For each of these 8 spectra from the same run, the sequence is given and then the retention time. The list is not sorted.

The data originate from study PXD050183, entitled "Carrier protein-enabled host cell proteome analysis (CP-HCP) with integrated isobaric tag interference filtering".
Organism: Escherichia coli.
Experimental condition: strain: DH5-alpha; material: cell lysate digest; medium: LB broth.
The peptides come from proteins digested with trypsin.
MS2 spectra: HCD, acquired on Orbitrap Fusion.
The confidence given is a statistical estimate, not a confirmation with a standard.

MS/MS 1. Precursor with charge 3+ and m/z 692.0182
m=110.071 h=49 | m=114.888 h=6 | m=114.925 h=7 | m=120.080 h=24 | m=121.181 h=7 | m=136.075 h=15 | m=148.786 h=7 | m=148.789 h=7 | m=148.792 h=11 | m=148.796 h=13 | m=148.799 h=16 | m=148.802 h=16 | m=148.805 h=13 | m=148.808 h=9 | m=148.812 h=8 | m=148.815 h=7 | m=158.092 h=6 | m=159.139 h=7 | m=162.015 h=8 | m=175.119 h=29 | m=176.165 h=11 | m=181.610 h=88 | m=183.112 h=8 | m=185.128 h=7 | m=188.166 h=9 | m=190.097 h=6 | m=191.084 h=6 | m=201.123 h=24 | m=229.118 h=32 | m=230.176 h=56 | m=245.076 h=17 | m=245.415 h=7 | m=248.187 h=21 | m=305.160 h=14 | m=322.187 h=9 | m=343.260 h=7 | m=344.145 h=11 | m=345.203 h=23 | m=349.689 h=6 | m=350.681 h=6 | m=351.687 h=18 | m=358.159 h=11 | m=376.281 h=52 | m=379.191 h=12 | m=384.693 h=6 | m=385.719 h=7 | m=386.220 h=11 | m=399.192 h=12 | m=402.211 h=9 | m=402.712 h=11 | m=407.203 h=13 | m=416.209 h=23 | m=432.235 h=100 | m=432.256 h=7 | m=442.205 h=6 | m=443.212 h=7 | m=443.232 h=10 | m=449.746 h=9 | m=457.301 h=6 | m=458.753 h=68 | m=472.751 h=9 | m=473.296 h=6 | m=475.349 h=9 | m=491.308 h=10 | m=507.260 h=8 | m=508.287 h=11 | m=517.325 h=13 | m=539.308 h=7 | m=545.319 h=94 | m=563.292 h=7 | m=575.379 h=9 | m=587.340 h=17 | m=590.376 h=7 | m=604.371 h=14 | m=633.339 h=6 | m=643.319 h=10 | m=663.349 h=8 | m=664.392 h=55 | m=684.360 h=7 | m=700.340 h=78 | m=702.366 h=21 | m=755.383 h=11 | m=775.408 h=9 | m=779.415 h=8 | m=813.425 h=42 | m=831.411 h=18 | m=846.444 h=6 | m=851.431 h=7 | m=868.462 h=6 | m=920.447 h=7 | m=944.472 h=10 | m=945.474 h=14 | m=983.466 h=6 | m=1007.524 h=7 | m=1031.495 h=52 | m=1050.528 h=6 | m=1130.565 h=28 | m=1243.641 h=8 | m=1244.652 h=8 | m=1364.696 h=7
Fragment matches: y1+ 175.119, y2+ 322.187, y5+ 643.319, y6+ 700.340, y6++ 350.681, y7+ 813.425, y9+ 1031.495, y10+ 1130.565, y11+ 1243.641, b2+ 473.296, b3+ 587.340, b4+ 702.366, b4++ 351.687, b5+ 831.411, b5++ 416.209, b6+ 944.472, b6++ 472.751, y1-NH3+ 158.092, y2-NH3+ 305.160, b4-H2O+ 684.360, b5-H2O++ 407.203, int DEI 358.159, Imm-F 120.080, Imm-Y 136.075, y11+ iso1 1244.652
Sequences that fit:
1) DK(tmt)NDEIVSMLGASYFR, very likely, 90%
Elution time: 80.7 minutes

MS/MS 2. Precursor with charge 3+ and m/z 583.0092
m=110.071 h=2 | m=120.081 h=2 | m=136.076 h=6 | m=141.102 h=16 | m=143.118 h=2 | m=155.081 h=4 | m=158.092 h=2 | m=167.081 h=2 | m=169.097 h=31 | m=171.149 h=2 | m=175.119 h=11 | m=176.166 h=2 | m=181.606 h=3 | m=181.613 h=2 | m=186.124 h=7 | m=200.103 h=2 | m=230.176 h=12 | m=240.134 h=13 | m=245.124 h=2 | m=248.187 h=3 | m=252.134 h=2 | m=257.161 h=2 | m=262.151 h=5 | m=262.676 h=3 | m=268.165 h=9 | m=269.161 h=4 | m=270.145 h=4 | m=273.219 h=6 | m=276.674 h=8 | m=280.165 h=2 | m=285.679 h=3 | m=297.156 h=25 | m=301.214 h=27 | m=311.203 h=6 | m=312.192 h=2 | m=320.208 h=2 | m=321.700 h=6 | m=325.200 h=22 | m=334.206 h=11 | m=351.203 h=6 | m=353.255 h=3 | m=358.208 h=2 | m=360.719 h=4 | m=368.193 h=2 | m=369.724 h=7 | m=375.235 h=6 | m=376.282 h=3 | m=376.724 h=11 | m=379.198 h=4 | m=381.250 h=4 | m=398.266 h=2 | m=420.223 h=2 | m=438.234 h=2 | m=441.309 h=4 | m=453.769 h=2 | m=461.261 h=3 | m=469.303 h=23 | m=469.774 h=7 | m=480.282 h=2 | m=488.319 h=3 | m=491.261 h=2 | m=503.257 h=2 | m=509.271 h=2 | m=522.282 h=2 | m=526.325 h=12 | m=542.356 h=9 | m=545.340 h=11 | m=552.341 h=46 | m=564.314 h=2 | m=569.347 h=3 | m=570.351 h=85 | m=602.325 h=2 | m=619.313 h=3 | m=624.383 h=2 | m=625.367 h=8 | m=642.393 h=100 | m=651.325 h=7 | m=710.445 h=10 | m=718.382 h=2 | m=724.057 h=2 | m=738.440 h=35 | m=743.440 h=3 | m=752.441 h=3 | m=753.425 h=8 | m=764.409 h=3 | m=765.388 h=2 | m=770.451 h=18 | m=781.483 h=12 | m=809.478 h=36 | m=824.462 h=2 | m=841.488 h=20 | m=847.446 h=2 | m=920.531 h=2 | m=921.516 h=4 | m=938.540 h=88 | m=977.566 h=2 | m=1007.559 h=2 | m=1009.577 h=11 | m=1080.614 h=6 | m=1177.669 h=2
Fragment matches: y1+ 175.119, y2+ 262.151, y3+ 375.235, y4+ 488.319, y5+ 545.340, y6+ 642.393, y6++ 321.700, y7+ 770.451, y8+ 841.488, y9+ 938.540, y9++ 469.774, y10+ 1009.577, y11+ 1080.614, y12+ 1177.669, b6+ 738.440, b7+ 809.478, b9+ 977.566, y1-NH3+ 158.092, y2-NH3+ 245.124, y3-NH3+ 358.208, y6-H2O+ 624.383, y6-NH3+ 625.367, y7-H2O+ 752.441, y7-NH3+ 753.425, y7-H2O++ 376.724, y8-NH3+ 824.462, y9-H2O+ 920.531, y9-NH3+ 921.516, y9-NH3++ 461.261, int PA-CO 141.102, int PG 155.081, int PA 169.097, int AQ 200.103, int PAA 240.134, int PAT-H2O 252.134, int PGL 268.165, int PAT 270.145, int PAQ 297.156, int APAQ 368.193, int PGLL 381.250, int PATPA 438.234, int PATPAA 509.271, int PAQPGL 564.314
Sequences that fit:
1) (tmt)-APATPAAPAQPGLLSR, near certain, 99%
Elution time: 16.9 minutes

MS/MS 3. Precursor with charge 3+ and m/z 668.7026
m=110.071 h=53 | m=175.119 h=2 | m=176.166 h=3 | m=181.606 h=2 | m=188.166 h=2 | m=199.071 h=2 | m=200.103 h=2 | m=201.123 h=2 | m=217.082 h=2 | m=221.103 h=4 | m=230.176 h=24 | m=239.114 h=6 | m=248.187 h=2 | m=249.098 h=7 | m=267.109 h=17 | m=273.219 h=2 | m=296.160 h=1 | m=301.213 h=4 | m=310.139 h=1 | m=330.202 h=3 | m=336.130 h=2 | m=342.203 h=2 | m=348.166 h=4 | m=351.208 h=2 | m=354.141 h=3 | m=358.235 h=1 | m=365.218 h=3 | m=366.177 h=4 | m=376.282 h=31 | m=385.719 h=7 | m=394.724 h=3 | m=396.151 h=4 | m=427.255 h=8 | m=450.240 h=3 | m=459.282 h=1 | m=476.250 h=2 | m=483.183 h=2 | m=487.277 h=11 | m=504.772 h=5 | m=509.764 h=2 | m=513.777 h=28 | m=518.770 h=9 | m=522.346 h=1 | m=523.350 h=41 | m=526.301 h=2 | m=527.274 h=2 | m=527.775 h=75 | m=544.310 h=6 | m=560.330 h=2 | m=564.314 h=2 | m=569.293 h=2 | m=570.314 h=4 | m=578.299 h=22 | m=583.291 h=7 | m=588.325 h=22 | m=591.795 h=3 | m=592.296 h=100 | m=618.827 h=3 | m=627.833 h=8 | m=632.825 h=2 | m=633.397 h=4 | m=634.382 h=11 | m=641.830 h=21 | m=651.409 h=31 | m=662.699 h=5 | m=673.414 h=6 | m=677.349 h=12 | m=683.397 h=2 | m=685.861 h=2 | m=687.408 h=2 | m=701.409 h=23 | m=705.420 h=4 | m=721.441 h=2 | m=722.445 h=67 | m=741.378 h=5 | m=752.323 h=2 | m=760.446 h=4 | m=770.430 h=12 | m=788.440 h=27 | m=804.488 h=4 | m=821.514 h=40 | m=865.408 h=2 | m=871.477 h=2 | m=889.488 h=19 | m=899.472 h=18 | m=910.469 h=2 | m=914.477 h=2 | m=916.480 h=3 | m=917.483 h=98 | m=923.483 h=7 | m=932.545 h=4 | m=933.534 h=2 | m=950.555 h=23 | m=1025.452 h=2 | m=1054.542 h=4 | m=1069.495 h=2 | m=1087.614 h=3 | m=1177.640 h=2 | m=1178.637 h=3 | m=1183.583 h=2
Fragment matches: y1+ 376.282, y2+ 523.350, y3+ 651.409, y4+ 722.445, y5+ 821.514, y6+ 950.555, y7+ 1087.614, y7++ 544.310, b1+ 301.213, b2+ 358.235, b3+ 487.277, b4+ 588.325, b5+ 701.409, b6+ 788.440, b7+ 917.483, b8+ 1054.542, b8++ 527.775, b9+ 1183.583, b9++ 592.296, b10++ 641.830, b11++ 677.349, b12++ 741.378, y3-H2O+ 633.397, y3-NH3+ 634.382, y4-NH3+ 705.420, y5-NH3+ 804.488, y6-H2O+ 932.545, y6-NH3+ 933.534, b4-H2O+ 570.314, b5-H2O+ 683.397, b6-H2O+ 770.430, b7-H2O+ 899.472, b8-H2O++ 518.770, b9-H2O++ 583.291, b10-H2O++ 632.825, a3+ 459.282, a4+ 560.330, a5+ 673.414, a6+ 760.446, a7+ 889.488, p-H2O+++ 662.699, int SE-H2O 199.071, int AQ 200.103, int LS 201.123, int SE 217.082, int EH-CO 239.114, int EH-H2O 249.098, int EH 267.109, int SEH-H2O 336.130, int HEV-H2O 348.166, int SEH 354.141, int HEV 366.177, int EHE 396.151, int SEHE 483.183, Imm-H 110.071
Sequences that fit:
1) (tmt)-AGETLSEHEVAQFK(tmt), near certain, 99%
Elution time: 14.5 minutes

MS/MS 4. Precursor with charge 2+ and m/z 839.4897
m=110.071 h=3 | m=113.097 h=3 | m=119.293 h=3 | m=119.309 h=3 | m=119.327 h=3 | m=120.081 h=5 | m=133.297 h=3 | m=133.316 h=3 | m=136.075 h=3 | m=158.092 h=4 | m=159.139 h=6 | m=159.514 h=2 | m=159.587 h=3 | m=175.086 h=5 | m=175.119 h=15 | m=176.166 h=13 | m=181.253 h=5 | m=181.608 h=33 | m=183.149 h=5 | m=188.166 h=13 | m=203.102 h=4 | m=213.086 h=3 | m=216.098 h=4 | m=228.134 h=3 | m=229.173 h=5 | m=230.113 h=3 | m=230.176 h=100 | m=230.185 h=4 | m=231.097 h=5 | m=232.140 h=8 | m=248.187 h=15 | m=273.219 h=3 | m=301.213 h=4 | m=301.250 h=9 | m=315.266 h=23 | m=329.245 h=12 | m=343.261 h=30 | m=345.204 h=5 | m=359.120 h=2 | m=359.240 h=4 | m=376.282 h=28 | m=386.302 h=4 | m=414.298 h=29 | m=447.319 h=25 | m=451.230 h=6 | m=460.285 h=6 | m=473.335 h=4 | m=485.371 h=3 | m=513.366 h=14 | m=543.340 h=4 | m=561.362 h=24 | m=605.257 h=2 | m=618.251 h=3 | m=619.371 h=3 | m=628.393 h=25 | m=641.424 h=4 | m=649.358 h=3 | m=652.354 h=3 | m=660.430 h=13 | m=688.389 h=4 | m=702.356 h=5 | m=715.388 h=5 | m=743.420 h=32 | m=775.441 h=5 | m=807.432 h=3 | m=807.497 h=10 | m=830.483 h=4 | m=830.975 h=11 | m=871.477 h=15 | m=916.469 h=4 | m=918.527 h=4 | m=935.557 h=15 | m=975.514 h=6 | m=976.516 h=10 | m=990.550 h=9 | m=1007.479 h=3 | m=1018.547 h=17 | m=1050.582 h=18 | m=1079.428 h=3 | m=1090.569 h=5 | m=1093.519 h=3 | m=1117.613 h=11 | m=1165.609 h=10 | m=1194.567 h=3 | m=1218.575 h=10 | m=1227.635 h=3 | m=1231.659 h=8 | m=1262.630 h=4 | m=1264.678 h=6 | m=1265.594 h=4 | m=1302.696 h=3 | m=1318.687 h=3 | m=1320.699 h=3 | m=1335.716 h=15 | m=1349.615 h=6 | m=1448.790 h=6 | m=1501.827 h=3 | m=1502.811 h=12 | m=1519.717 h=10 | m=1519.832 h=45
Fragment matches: y1+ 376.282, y2+ 447.319, y3+ 561.362, y4+ 660.430, y5+ 807.497, y6+ 935.557, y7+ 1050.582, y8+ 1165.609, y9+ 1264.678, y10+ 1335.716, b1+ 343.261, b2+ 414.298, b3+ 513.366, b4+ 628.393, b5+ 743.420, b6+ 871.477, b7+ 1018.547, b8+ 1117.613, b9+ 1231.659, b10+ 1302.696, y6-NH3+ 918.527, y10-NH3+ 1318.687, a1+ 315.266, a2+ 386.302, a3+ 485.371, a7+ 990.550, p-H2O++ 830.483, p-NH3++ 830.975, int DDQ 359.120, Imm-F 120.081
Sequences that fit:
1) (tmt)-IAVDDQFVNAK(tmt), near certain, 99%
Elution time: 35.1 minutes

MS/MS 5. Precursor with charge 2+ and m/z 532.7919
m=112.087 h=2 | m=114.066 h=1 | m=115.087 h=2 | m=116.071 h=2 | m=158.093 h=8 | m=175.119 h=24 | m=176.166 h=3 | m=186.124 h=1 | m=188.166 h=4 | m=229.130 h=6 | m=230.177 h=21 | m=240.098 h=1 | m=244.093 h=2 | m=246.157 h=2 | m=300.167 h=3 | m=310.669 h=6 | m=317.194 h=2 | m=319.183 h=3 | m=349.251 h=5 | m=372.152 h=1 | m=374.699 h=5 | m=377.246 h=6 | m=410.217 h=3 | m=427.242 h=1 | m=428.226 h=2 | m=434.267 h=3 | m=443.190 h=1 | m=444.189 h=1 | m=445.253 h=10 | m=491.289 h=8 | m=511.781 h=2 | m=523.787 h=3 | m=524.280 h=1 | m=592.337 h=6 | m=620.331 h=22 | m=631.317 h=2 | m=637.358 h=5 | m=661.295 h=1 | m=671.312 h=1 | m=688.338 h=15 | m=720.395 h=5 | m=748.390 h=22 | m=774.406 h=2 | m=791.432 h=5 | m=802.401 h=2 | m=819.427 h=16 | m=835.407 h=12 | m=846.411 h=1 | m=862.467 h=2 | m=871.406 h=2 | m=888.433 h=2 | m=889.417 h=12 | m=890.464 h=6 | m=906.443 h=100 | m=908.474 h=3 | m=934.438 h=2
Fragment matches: y1+ 175.119, y2+ 246.157, y3+ 317.194, y4+ 445.253, y6+ 631.317, y7+ 688.338, b1+ 377.246, b2+ 434.267, b3+ 491.289, b4+ 620.331, b5+ 748.390, b6+ 819.427, b7+ 890.464, y1-NH3+ 158.093, y2-NH3+ 229.130, y3-NH3+ 300.167, y4-H2O+ 427.242, y4-NH3+ 428.226, y7-NH3+ 671.312, b6-NH3+ 802.401, a1+ 349.251, a4+ 592.337, a5+ 720.395, a6+ 791.432, a7+ 862.467, p-H2O++ 523.787, p-NH3++ 524.280, int GGE 244.093, int GGEQ 372.152, Imm-R-NH3 112.087
Sequences that fit:
1) (tmt)-FGGEQAAR, near certain, 99%
Elution time: 5.0 minutes

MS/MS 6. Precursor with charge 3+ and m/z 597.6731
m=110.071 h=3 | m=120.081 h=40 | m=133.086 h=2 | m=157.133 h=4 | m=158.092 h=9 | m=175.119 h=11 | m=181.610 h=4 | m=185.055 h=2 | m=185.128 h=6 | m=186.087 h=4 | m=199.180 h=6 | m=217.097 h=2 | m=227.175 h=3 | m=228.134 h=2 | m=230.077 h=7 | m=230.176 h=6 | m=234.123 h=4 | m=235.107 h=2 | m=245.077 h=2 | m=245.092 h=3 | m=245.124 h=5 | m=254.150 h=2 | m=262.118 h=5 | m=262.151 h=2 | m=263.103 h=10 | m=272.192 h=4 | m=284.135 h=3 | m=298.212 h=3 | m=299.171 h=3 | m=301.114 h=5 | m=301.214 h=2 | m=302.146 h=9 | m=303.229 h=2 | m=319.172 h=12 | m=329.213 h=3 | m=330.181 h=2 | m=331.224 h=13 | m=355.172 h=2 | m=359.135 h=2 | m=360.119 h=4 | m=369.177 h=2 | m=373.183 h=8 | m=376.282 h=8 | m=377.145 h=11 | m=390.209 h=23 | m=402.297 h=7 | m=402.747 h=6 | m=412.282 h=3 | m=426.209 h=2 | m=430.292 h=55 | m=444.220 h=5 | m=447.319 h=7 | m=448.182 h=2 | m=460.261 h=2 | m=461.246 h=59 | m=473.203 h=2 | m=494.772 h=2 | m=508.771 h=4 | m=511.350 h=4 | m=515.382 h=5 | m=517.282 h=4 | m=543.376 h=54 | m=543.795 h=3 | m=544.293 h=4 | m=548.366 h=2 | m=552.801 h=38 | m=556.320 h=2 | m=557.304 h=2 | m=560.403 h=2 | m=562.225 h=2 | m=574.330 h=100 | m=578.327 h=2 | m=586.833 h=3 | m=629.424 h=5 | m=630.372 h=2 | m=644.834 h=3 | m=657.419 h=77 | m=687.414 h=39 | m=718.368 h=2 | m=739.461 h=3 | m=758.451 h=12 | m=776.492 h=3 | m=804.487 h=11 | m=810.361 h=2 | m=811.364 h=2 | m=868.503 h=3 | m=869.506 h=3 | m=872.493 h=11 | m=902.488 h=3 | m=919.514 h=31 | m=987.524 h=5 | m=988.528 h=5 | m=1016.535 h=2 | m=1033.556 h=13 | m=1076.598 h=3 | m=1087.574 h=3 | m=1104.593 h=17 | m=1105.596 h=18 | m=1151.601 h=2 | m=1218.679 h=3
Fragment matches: y1+ 175.119, y2+ 262.151, y3+ 319.172, y4+ 390.209, y5+ 461.246, y6+ 574.330, y7+ 687.414, y8+ 758.451, y9+ 872.493, y10+ 987.524, b1+ 331.224, b2+ 430.292, b3+ 543.376, b4+ 657.419, b5+ 804.487, b6+ 919.514, b7+ 1033.556, b8+ 1104.593, y1-NH3+ 158.092, y2-NH3+ 245.124, y3-NH3+ 302.146, y4-NH3+ 373.183, y5-NH3+ 444.220, y6-H2O+ 556.320, y6-NH3+ 557.304, b2-H2O+ 412.282, b6-NH3+ 902.488, b7-NH3+ 1016.535, b8-NH3+ 1087.574, a2+ 402.297, a3+ 515.382, a5+ 776.492, a8+ 1076.598, int AI-CO 157.133, int AI 185.128, int NA 186.087, int II-CO 199.180, int II 227.175, int IN 228.134, int DN 230.077, int NF-CO 234.123, int FD-CO 235.107, int NF 262.118, int FD 263.103, int AII 298.212, int NAI 299.171, int DNA 301.114, int NFD 377.145, int FDNA 448.182, Imm-F 120.081, y10+ iso1 988.528, b8+ iso1 1105.596
Sequences that fit:
1) (tmt)-TVINFDNAIIAAGSR, near certain, 99%
Elution time: 83.9 minutes

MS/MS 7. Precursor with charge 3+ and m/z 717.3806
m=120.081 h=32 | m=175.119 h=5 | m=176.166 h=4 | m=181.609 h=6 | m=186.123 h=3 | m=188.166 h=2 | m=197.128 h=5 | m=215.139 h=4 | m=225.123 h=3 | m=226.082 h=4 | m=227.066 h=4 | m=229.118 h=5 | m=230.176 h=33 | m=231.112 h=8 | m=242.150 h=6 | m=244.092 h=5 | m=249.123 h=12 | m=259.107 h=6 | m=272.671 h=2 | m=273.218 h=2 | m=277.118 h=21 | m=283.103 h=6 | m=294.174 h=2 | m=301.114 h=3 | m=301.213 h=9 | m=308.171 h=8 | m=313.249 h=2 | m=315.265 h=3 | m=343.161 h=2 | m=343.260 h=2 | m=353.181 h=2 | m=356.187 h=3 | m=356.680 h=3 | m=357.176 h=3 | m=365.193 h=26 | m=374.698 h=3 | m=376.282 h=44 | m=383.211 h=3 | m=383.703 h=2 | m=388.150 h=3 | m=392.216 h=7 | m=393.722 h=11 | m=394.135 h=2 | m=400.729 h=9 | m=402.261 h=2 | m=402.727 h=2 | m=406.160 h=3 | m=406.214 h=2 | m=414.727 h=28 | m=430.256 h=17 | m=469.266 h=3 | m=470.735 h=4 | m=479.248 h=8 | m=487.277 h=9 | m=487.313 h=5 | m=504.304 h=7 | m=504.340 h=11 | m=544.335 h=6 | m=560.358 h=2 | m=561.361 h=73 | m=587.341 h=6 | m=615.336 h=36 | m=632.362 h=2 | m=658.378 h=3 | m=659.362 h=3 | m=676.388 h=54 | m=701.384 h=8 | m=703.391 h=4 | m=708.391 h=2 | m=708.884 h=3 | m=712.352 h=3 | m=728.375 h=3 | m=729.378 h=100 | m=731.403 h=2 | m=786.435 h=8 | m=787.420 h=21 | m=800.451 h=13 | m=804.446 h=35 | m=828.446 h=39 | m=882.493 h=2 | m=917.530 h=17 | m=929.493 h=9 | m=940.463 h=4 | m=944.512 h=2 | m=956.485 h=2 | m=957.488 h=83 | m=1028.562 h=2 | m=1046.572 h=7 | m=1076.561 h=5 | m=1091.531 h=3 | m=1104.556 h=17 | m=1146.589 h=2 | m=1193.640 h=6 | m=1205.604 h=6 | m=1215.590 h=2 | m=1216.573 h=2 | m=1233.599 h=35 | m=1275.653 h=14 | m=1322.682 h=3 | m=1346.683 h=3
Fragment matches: y1+ 376.282, y2+ 504.340, y3+ 561.361, y4+ 676.388, y5+ 804.446, y5++ 402.727, y6+ 917.530, y7+ 1046.572, y8+ 1193.640, y9+ 1322.682, b1+ 301.213, b2+ 430.256, b3+ 487.277, b4+ 615.336, b5+ 729.378, b6+ 828.446, b7+ 957.488, b8+ 1104.556, b9+ 1233.599, b10+ 1346.683, y2-NH3+ 487.313, y3-NH3+ 544.335, y3-NH3++ 272.671, y4-H2O+ 658.378, y4-NH3+ 659.362, y5-H2O+ 786.435, y5-NH3+ 787.420, y5-H2O++ 393.722, y7-H2O+ 1028.562, b3-H2O+ 469.266, b5-NH3+ 712.352, b7-NH3+ 940.463, b9-H2O+ 1215.590, b9-NH3+ 1216.573, a1+ 273.218, a2+ 402.261, a4+ 587.341, a5+ 701.384, a6+ 800.451, a7+ 929.493, a8+ 1076.561, a9+ 1205.604, int VE 229.118, int IQ 242.150, int QD 244.092, int EF-CO 249.123, int EF-H2O 259.107, int EF 277.118, int QDG 301.114, int NVE 343.161, int IQD 357.176, int EFE-H2O 388.150, int EFE 406.160, Imm-F 120.081
Sequences that fit:
1) (tmt)-AEGQNVEFEIQDGQK(tmt), near certain, 99%
Elution time: 17.1 minutes

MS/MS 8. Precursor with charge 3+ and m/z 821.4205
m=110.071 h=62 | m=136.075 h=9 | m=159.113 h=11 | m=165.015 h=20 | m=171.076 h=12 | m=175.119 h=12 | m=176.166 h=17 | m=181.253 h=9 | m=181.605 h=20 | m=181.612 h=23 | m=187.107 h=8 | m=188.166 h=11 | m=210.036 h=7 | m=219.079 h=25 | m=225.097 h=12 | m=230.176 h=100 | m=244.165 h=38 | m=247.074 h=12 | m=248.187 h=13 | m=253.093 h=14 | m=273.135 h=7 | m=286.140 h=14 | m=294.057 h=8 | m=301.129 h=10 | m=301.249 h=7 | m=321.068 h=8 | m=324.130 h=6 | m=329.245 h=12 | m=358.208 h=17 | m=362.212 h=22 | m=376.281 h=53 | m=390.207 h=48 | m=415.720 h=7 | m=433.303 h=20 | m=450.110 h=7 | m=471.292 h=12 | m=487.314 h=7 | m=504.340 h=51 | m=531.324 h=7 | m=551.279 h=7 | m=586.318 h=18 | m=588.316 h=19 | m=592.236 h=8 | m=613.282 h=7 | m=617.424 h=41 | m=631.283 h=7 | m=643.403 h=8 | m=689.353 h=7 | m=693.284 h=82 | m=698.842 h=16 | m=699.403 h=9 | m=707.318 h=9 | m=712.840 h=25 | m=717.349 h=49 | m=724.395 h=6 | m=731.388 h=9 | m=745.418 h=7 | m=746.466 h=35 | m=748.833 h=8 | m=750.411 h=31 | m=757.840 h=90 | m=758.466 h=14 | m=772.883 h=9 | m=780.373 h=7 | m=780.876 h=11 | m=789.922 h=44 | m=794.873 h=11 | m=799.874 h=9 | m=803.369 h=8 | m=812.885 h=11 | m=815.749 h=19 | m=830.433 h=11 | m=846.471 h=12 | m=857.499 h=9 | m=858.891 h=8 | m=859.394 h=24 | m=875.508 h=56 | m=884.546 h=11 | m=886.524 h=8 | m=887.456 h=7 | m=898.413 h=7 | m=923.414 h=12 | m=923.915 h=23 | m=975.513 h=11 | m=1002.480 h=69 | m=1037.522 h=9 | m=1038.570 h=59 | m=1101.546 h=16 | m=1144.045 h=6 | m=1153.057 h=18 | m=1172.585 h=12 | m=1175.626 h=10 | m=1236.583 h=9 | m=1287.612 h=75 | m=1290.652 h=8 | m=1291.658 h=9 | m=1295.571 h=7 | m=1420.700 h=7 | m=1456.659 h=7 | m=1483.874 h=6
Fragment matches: y1+ 376.281, y2+ 504.340, y3+ 617.424, y4+ 746.466, y5+ 875.508, y6+ 1038.570, y7+ 1175.626, y7++ 588.316, y8+ 1290.652, b1+ 390.207, b4+ 717.349, b5+ 830.433, b6+ 887.456, b7+ 1002.480, b8+ 1101.546, b9+ 1172.585, b10+ 1287.612, b11++ 712.840, b13++ 858.891, b14++ 923.414, y2-NH3+ 487.314, y5-H2O+ 857.499, a1+ 362.212, a4+ 689.353, p-NH3+++ 815.749, int DH-CO 225.097, int DH 253.093, int HY-CO 273.135, int LGD 286.140, int HY 301.129, int ADH 324.130, int PTELGD 613.282, Imm-H 110.071, Imm-Y 136.075, b14++ iso1 923.915, y8+ iso1 1291.658
Sequences that fit:
1) (tmt)-C(cam)PTELGDVADHYEELQK(tmt), near certain, 99%
Elution time: 35.5 minutes